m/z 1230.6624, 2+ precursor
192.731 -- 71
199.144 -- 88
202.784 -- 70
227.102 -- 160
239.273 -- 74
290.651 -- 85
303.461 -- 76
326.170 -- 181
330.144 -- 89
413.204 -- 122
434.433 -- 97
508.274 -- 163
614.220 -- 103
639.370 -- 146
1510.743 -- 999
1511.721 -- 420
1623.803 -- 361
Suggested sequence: VVIPEVSILPEDLEELYDLFK
P(correct): 60%
Peak identities:
| m/z | ion |
|---|---|
| 1510.743 | y(12) |
| 1623.803 | y(13) |
| 326.170 | PEV internal |
| 227.102 | PE internal |
| 639.370 | PEVSIL internal |
| 413.204 | PEVS internal |
| 199.144 | b(2) |

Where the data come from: The sample was obtained from Homo sapiens. Proteins were proteolysed with trypsin. Acquisition instrument: Q Exactive. Peaks come from MaxQuant's processed lists, in which most multiply charged fragments are given as 1+.